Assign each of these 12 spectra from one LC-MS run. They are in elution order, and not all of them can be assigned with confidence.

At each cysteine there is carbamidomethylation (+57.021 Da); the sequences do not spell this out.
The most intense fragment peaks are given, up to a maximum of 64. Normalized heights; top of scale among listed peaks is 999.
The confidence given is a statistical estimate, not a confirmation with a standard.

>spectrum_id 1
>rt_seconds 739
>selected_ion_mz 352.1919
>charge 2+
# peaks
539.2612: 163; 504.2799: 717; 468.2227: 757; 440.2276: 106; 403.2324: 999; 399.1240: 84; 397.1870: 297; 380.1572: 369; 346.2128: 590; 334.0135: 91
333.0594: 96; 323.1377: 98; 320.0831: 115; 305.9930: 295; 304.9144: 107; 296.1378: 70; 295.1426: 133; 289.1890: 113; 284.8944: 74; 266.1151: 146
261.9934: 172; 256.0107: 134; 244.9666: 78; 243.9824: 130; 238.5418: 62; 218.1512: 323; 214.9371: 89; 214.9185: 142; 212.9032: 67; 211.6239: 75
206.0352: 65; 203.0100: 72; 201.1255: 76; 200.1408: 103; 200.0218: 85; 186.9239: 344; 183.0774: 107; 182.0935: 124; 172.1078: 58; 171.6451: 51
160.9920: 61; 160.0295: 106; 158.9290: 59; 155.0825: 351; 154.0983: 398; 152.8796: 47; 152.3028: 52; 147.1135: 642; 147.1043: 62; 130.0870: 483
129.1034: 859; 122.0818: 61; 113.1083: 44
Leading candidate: QATGGAAK (prob. 99%)
Modifications: none
Chemical formula: C28H50N10O11
Bonds covered: 6 of 7
Fragment matches: 147.1135 -> y1, 218.1512 -> y2, 289.1890 -> y3, 346.2128 -> y4, 403.2324 -> y5, 504.2799 -> y6, 129.1034 -> y1-H2O, 130.0870 -> y1-NH3, 200.1408 -> y2-H2O, 201.1255 -> y2-NH3, 182.0935 -> b2-H2O, 183.0774 -> b2-NH3, 397.1870 -> b5-H2O, 468.2227 -> b6-H2O, 539.2612 -> b7-H2O, 172.1078 -> a2

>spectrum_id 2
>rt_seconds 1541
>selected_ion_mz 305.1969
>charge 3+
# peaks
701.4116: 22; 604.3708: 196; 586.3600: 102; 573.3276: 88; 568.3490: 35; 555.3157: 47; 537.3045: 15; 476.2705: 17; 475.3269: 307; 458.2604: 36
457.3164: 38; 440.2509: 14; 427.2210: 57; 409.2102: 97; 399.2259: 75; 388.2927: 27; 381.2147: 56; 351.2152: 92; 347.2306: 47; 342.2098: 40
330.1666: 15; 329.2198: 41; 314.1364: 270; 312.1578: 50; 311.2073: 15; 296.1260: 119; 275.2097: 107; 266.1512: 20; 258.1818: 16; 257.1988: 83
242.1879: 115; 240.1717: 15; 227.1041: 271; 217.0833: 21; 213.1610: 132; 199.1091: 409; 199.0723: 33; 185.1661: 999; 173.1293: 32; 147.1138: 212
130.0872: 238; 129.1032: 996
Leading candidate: LVPESLKK (prob. 99%)
Modifications: none
Chemical formula: C42H76N10O12
Bonds covered: 6 of 7
Fragment matches: 147.1138 -> y1, 275.2097 -> y2, 388.2927 -> y3, 475.3269 -> y4, 604.3708 -> y5, 351.2152 -> y6(2+), 213.1610 -> b2, 129.1032 -> y1-H2O, 130.0872 -> y1-NH3, 257.1988 -> y2-H2O, 258.1818 -> y2-NH3, 457.3164 -> y4-H2O, 586.3600 -> y5-H2O, 342.2098 -> y6-H2O(2+), 185.1661 -> a2, 199.0723 -> int ES-H2O, 199.1091 -> int PE-CO, 217.0833 -> int ES, 227.1041 -> int PE, 242.1879 -> int LK, 296.1260 -> int PES-H2O, 311.2073 -> int SLK-H2O, 312.1578 -> int ESL-H2O, 314.1364 -> int PES, 329.2198 -> int SLK, 330.1666 -> int ESL, 427.2210 -> int PESL, 458.2604 -> int ESLK, 555.3157 -> int PESLK

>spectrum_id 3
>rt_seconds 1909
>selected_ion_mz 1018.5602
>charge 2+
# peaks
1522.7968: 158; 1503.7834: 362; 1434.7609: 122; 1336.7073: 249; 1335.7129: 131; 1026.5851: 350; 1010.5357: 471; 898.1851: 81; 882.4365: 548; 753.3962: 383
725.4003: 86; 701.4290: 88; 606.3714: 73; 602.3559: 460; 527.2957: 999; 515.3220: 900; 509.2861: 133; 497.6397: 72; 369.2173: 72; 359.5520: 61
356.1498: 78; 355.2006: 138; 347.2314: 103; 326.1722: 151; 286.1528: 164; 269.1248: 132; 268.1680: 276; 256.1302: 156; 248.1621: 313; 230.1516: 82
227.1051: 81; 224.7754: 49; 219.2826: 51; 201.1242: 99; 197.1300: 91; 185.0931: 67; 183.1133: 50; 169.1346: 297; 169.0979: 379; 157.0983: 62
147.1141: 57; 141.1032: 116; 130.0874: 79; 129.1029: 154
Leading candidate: ERIQPEEKPVEVSPAVTK (prob. 99%)
Modifications: none
Chemical formula: C89H150N24O30
Bonds covered: 11 of 17
Fragment matches: 147.1141 -> y1, 248.1621 -> y2, 347.2314 -> y3, 515.3220 -> y5, 602.3559 -> y6, 701.4290 -> y7, 1026.5851 -> y10, 286.1528 -> b2, 527.2957 -> b4, 753.3962 -> b6, 882.4365 -> b7, 1010.5357 -> b8, 1335.7129 -> b11, 1434.7609 -> b12, 129.1029 -> y1-H2O, 130.0874 -> y1-NH3, 230.1516 -> y2-H2O, 269.1248 -> b2-NH3, 509.2861 -> b4-H2O, 1503.7834 -> b13-H2O, 725.4003 -> a6, 141.1032 -> int PA-CO, 157.0983 -> int SP-CO, 169.0979 -> int PA, 169.1346 -> int PV-CO, 183.1133 -> int VT-H2O, 185.0931 -> int SP, 197.1300 -> int PV, 201.1242 -> int VT, 227.1051 -> int PE, 256.1302 -> int SPA, 268.1680 -> int PAV, 326.1722 -> int PVE, 355.2006 -> int EKP, 356.1498 -> int PEE, 369.2173 -> int PAVT

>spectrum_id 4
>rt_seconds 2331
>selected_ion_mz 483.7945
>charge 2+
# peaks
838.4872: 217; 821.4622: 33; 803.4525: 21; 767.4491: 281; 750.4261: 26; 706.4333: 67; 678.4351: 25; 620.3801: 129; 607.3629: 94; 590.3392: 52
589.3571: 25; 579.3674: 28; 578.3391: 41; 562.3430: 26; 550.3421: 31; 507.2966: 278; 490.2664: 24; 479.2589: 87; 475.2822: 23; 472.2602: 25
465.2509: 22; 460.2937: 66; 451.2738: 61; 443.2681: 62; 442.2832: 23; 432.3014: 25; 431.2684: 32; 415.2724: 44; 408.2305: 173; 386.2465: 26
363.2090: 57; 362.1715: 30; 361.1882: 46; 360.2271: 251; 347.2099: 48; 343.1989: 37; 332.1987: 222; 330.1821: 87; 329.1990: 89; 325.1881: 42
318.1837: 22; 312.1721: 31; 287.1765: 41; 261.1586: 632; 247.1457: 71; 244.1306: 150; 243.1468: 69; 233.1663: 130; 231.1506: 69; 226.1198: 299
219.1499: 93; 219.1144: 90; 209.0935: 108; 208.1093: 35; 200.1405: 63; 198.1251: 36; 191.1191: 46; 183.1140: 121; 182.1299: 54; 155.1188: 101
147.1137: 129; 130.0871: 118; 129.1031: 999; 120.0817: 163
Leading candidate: KAFLFVNK (prob. 99%)
Modifications: none
Chemical formula: C48H75N11O10
Bonds covered: 7 of 7
Fragment matches: 147.1137 -> y1, 261.1586 -> y2, 360.2271 -> y3, 507.2966 -> y4, 620.3801 -> y5, 767.4491 -> y6, 838.4872 -> y7, 200.1405 -> b2, 347.2099 -> b3, 460.2937 -> b4, 607.3629 -> b5, 706.4333 -> b6, 129.1031 -> y1-H2O, 130.0871 -> y1-NH3, 243.1468 -> y2-H2O, 244.1306 -> y2-NH3, 343.1989 -> y3-NH3, 490.2664 -> y4-NH3, 750.4261 -> y6-NH3, 821.4622 -> y7-NH3, 182.1299 -> b2-H2O, 183.1140 -> b2-NH3, 329.1990 -> b3-H2O, 330.1821 -> b3-NH3, 442.2832 -> b4-H2O, 443.2681 -> b4-NH3, 589.3571 -> b5-H2O, 590.3392 -> b5-NH3, 803.4525 -> b7-NH3, 432.3014 -> a4, 579.3674 -> a5, 678.4351 -> a6, 475.2822 -> p-NH3(2+), 191.1191 -> int AF-CO, 219.1144 -> int AF, 219.1499 -> int FV-CO, 247.1457 -> int FV, 332.1987 -> int AFL, 361.1882 -> int FVN, 408.2305 -> int FLF, 120.0817 -> imm. F

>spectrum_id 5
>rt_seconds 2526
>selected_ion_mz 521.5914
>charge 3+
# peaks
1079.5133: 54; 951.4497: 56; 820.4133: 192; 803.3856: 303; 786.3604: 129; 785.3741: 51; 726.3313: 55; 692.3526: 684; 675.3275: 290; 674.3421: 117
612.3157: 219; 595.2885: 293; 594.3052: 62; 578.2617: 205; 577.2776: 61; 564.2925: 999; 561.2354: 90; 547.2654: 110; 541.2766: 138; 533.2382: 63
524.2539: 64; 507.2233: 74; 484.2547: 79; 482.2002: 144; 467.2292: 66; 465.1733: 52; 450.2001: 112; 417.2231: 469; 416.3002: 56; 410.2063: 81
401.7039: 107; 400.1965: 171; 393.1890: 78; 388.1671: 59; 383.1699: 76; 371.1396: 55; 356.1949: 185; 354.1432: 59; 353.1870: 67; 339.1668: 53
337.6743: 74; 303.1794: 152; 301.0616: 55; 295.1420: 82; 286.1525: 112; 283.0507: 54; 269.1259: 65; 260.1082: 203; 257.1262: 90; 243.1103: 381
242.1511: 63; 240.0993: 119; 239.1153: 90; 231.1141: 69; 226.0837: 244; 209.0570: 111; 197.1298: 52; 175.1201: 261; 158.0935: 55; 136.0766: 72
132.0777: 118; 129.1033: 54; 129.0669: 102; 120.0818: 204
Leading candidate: NQLQGAMQQFNQR (prob. 99%)
Modifications: none
Chemical formula: C64H103N23O21S
Bonds covered: 11 of 12
Fragment matches: 175.1201 -> y1, 303.1794 -> y2, 417.2231 -> y3, 564.2925 -> y4, 692.3526 -> y5, 820.4133 -> y6, 951.4497 -> y7, 1079.5133 -> y9, 243.1103 -> b2, 356.1949 -> b3, 484.2547 -> b4, 541.2766 -> b5, 612.3157 -> b6, 158.0935 -> y1-NH3, 286.1525 -> y2-NH3, 400.1965 -> y3-NH3, 547.2654 -> y4-NH3, 675.3275 -> y5-NH3, 803.3856 -> y6-NH3, 226.0837 -> b2-NH3, 339.1668 -> b3-NH3, 467.2292 -> b4-NH3, 524.2539 -> b5-NH3, 594.3052 -> b6-H2O, 595.2885 -> b6-NH3, 726.3313 -> b7-NH3, 129.0669 -> int GA, 242.1511 -> int QL, 257.1262 -> int QQ, 260.1082 -> int MQ, 388.1671 -> int MQQ, 120.0818 -> imm. F

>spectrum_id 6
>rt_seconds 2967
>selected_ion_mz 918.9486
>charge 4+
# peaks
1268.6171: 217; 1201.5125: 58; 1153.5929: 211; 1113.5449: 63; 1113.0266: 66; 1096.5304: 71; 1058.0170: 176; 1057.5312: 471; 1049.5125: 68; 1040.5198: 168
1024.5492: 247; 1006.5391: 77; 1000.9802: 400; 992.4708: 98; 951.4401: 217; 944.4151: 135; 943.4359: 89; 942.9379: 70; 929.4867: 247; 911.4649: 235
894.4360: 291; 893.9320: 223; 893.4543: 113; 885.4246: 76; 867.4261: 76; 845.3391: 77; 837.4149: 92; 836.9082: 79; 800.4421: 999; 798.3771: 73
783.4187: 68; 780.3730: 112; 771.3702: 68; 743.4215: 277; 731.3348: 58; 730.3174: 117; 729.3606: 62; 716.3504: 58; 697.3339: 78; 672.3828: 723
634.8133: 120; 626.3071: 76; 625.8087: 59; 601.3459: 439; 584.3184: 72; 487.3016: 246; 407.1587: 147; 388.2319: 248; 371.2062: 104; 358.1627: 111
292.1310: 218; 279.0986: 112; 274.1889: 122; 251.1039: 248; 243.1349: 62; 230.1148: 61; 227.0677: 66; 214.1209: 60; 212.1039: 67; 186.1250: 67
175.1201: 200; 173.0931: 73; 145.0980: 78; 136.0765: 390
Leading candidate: TATQTGHTLLEDYQIVDNSQRENQ[+0.9840]EGAANVNVR (prob. 60%); TATQTGHTLLEDYQIVDNSQREN[+0.9840]QEGAANVNVR (prob. 30%)
The fragments leave the site open.
Fragment matches, taking the likeliest candidate: 175.1201 -> y1, 274.1889 -> y2, 388.2319 -> y3, 487.3016 -> y4, 601.3459 -> y5, 672.3828 -> y6, 743.4215 -> y7, 800.4421 -> y8, 929.4867 -> y9, 729.3606 -> y13(2+), 893.9320 -> y16(2+), 951.4401 -> y17(2+), 1057.5312 -> y19(2+), 173.0931 -> b2, 697.3339 -> b7, 798.3771 -> b8, 911.4649 -> b9, 1024.5492 -> b10, 1153.5929 -> b11, 1268.6171 -> b12, 634.8133 -> b12(2+), 716.3504 -> b13(2+), 780.3730 -> b14(2+), 836.9082 -> b15(2+), 1000.9802 -> b18(2+), 371.2062 -> y3-NH3, 584.3184 -> y5-NH3, 783.4187 -> y8-NH3, 1040.5198 -> y10-H2O, 885.4246 -> y16-NH3(2+), 942.9379 -> y17-NH3(2+), 1113.0266 -> y20-NH3(2+), 893.4543 -> b9-H2O, 894.4360 -> b9-NH3, 1006.5391 -> b10-H2O, 625.8087 -> b12-H2O(2+), 626.3071 -> b12-NH3(2+), 771.3702 -> b14-H2O(2+), 992.4708 -> b18-NH3(2+), 145.0980 -> a2, 186.1250 -> int NV-CO, 212.1039 -> int TQ-H2O, 214.1209 -> int NV, 230.1148 -> int TQ, 243.1349 -> int LE, 251.1039 -> int DY-CO, 279.0986 -> int DY, 292.1310 -> int YQ, 358.1627 -> int LED, 407.1587 -> int DYQ, 136.0765 -> imm. Y, 837.4149 -> b15(2+)+i, 943.4359 -> y17-NH3(2+)+i

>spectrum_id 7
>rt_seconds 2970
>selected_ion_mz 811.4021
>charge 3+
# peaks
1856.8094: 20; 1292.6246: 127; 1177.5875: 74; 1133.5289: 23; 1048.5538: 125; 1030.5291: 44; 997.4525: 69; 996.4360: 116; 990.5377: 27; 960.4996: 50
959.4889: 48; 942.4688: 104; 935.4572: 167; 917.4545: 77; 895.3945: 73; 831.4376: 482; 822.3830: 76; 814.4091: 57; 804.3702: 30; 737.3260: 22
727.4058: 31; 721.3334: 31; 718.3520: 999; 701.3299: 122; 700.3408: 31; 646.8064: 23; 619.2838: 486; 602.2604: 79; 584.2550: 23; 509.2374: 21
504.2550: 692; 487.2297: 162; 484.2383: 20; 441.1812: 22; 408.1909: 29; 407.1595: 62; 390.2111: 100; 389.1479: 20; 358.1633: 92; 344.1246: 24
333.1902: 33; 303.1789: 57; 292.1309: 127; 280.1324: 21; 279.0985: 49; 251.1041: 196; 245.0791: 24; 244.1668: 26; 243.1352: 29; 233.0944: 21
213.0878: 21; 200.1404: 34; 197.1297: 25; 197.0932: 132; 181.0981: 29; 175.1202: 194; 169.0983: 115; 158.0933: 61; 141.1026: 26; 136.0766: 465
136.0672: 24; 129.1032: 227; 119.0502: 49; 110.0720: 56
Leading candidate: [+42.0106]-TATQTGHTLLEDYQIVDNSQR (prob. 90%)
Modifications: acetylation on the N-terminus
Chemical formula: C102H162N30O39
Bonds covered: 8 of 20
Fragment matches: 175.1202 -> y1, 303.1789 -> y2, 390.2111 -> y3, 504.2550 -> y4, 619.2838 -> y5, 718.3520 -> y6, 831.4376 -> y7, 959.4889 -> y8, 158.0933 -> y1-NH3, 487.2297 -> y4-NH3, 602.2604 -> y5-NH3, 700.3408 -> y6-H2O, 701.3299 -> y6-NH3, 814.4091 -> y7-NH3, 942.4688 -> y8-NH3, 197.0932 -> b2-H2O, 721.3334 -> b7-H2O, 822.3830 -> b8-H2O, 935.4572 -> b9-H2O, 1048.5538 -> b10-H2O, 1177.5875 -> b11-H2O, 1292.6246 -> b12-H2O, 646.8064 -> b12-H2O(2+), 243.1352 -> int LE, 245.0791 -> int ED, 251.1041 -> int DY-CO, 279.0985 -> int DY, 292.1309 -> int YQ, 358.1633 -> int LED, 407.1595 -> int DYQ, 110.0720 -> imm. H, 136.0766 -> imm. Y, 960.4996 -> y8+i

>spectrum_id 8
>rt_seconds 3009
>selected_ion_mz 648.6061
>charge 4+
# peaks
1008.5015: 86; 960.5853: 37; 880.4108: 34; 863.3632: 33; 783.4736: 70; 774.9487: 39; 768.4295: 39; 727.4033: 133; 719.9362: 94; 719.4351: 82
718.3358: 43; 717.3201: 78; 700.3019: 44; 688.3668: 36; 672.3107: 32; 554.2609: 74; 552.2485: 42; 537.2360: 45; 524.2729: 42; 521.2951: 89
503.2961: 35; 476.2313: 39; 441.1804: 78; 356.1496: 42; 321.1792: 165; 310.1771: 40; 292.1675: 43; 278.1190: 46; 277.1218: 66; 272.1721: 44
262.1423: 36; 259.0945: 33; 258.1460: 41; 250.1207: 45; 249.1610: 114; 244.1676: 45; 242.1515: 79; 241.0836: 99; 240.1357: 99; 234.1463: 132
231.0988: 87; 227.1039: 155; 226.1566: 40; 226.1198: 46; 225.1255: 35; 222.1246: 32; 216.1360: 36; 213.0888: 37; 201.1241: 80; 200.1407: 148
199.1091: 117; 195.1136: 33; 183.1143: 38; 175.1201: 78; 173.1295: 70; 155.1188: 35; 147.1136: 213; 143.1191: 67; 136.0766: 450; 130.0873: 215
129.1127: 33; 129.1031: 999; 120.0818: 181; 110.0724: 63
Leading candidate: EEAKNYYKQGIGHLLRGISISSK (prob. 90%)
Modifications: none
Chemical formula: C115H187N33O35
Bonds covered: 7 of 22
Fragment matches: 147.1136 -> y1, 234.1463 -> y2, 321.1792 -> y3, 521.2951 -> y5, 960.5853 -> y9, 719.4351 -> y14(2+), 259.0945 -> b2, 129.1031 -> y1-H2O, 130.0873 -> y1-NH3, 216.1360 -> y2-H2O, 774.9487 -> y15-NH3(2+), 241.0836 -> b2-H2O, 554.2609 -> b5-H2O, 717.3201 -> b6-H2O, 231.0988 -> a2, 240.1357 -> int GIS-H2O, 258.1460 -> int GIS, 441.1804 -> int NYY, 110.0724 -> imm. H, 129.1127 -> imm. R, 136.0766 -> imm. Y, 719.9362 -> y14(2+)+i

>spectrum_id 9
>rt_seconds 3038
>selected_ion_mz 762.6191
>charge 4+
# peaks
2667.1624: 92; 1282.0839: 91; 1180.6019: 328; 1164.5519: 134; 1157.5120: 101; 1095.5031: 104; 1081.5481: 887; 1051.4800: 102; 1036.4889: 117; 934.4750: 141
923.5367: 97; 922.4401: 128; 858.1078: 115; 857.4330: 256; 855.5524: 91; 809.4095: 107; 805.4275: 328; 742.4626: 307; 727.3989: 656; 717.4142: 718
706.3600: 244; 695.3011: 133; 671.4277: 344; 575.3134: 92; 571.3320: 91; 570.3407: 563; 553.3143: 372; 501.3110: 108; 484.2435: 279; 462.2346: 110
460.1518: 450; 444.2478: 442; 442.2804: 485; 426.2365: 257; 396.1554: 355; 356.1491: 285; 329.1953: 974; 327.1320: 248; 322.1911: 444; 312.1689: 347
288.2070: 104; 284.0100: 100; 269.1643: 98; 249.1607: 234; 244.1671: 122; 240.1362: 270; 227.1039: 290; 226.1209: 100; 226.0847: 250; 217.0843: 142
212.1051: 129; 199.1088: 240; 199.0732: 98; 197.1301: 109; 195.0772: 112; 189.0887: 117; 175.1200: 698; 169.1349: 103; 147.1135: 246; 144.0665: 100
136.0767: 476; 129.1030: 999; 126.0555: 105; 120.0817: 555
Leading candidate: QM[+15.9949]SDLRLQANWNRAEEENEFQIPGR (prob. 90%)
Modifications: oxidation on M2
Chemical formula: C128H199N41O44S
Bonds covered: 6 of 24
Fragment matches: 175.1200 -> y1, 329.1953 -> y3, 442.2804 -> y4, 570.3407 -> y5, 717.4142 -> y6, 857.4330 -> y21(3+), 312.1689 -> y3-NH3, 553.3143 -> y5-NH3, 212.1051 -> b2-CH4SO, 460.1518 -> b4-H2O, 1157.5120 -> b19-NH3(2+), 120.0817 -> imm. F

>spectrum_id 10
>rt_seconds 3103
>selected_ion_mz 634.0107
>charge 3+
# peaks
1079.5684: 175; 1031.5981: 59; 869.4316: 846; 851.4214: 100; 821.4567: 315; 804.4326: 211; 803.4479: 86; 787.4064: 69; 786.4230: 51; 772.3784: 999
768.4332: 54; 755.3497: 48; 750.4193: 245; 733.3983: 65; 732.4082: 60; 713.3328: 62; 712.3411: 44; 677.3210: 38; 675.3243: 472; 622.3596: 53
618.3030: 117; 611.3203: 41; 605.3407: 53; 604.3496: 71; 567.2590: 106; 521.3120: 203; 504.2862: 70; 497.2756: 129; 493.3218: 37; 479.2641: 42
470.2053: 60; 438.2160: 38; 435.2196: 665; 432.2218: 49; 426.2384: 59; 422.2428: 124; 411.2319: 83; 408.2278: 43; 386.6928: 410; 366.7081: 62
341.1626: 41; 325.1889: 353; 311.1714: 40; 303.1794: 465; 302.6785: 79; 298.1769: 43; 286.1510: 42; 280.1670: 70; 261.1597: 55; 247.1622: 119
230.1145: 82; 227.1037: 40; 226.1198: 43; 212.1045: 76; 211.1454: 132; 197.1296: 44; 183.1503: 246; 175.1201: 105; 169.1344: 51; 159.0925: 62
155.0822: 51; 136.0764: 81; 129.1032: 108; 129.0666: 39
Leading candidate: PLNPVTQAPLPPGWEQR (prob. 99%)
Modifications: none
Chemical formula: C87H134N24O24
Bonds covered: 14 of 16
Fragment matches: 175.1201 -> y1, 303.1794 -> y2, 432.2218 -> y3, 618.3030 -> y4, 675.3243 -> y5, 772.3784 -> y6, 386.6928 -> y6(2+), 869.4316 -> y7, 435.2196 -> y7(2+), 1079.5684 -> y9, 211.1454 -> b2, 325.1889 -> b3, 422.2428 -> b4, 521.3120 -> b5, 622.3596 -> b6, 750.4193 -> b7, 821.4567 -> b8, 1031.5981 -> b10, 286.1510 -> y2-NH3, 755.3497 -> y6-NH3, 851.4214 -> y7-H2O, 504.2862 -> b5-NH3, 604.3496 -> b6-H2O, 732.4082 -> b7-H2O, 733.3983 -> b7-NH3, 803.4479 -> b8-H2O, 804.4326 -> b8-NH3, 183.1503 -> a2, 155.0822 -> int PG, 169.1344 -> int PV-CO, 197.1296 -> int PV, 212.1045 -> int NP, 230.1145 -> int TQ, 280.1670 -> int PVT-H2O, 298.1769 -> int PVT, 311.1714 -> int NPV, 341.1626 -> int PGW, 426.2384 -> int PVTQ, 438.2160 -> int PPGW, 470.2053 -> int PGWE, 497.2756 -> int PVTQA, 567.2590 -> int PPGWE, 159.0925 -> imm. W

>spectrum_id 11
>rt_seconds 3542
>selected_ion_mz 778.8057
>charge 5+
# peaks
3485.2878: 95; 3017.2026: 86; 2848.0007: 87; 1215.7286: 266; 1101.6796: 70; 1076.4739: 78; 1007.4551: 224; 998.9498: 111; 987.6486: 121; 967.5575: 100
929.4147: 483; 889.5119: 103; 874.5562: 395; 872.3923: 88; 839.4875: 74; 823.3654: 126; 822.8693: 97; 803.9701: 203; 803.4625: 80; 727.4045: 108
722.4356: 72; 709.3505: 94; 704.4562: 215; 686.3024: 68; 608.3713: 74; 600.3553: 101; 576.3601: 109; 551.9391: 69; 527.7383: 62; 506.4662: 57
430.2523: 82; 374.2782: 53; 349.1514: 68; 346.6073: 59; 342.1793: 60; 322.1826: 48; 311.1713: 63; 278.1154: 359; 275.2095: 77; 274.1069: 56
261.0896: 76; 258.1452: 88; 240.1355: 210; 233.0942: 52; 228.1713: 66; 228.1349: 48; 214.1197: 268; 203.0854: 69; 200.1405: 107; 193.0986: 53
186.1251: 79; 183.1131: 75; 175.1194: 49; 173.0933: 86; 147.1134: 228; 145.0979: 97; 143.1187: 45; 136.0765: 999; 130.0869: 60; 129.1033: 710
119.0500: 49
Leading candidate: YGYNAGEATHHAVDSAVNVGVTAYNINNIGIKAMVKK (prob. 90%)
Modifications: none
Chemical formula: C171H269N49O53S
Bonds covered: 17 of 36
Fragment matches: 147.1134 -> y1, 275.2095 -> y2, 374.2782 -> y3, 576.3601 -> y5, 704.4562 -> y6, 874.5562 -> y8, 987.6486 -> y9, 1101.6796 -> y10, 1215.7286 -> y11, 608.3713 -> y11(2+), 803.4625 -> y14(2+), 889.5119 -> y16(2+), 967.5575 -> y18(2+), 686.3024 -> b13(2+), 822.8693 -> b16(2+), 872.3923 -> b17(2+), 929.4147 -> b18(2+), 1007.4551 -> b20(2+), 129.1033 -> y1-H2O, 130.0869 -> y1-NH3, 203.0854 -> b2-H2O, 998.9498 -> b20-NH3(2+), 193.0986 -> a2, 145.0979 -> int AT-CO, 173.0933 -> int AT, 186.1251 -> int VN-CO, 200.1405 -> int KA, 214.1197 -> int VN, 228.1349 -> int NI, 228.1713 -> int VK, 240.1355 -> int SAV-H2O, 258.1452 -> int SAV, 274.1069 -> int DSA, 278.1154 -> int YN, 342.1793 -> int NIN, 349.1514 -> int YNA, 430.2523 -> int KAMV, 136.0765 -> imm. Y, 823.3654 -> b16(2+)+i

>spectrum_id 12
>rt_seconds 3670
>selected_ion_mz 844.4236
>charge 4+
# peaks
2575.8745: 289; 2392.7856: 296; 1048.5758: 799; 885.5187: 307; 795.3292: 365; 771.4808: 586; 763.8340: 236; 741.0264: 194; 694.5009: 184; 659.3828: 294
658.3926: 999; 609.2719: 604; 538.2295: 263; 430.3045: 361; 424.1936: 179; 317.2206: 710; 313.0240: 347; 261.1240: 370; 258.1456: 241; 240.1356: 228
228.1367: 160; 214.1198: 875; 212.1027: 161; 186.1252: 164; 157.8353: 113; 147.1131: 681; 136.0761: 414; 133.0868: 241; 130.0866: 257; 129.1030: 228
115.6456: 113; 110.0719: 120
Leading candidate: [+42.0106]-YGYNAGEATHHAVDSAVNVGVTAYNINNIGIK (prob. 60%)
Fragment matches: 147.1131 -> y1, 317.2206 -> y3, 430.3045 -> y4, 658.3926 -> y6, 771.4808 -> y7, 885.5187 -> y8, 1048.5758 -> y9, 129.1030 -> y1-H2O, 130.0866 -> y1-NH3, 186.1252 -> int VN-CO, 214.1198 -> int VN, 228.1367 -> int NI, 240.1356 -> int SAV-H2O, 258.1456 -> int SAV, 110.0719 -> imm. H, 136.0761 -> imm. Y

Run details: Species: Homo sapiens. The protein sample was treated with trypsin for digestion. Fragmented using HCD.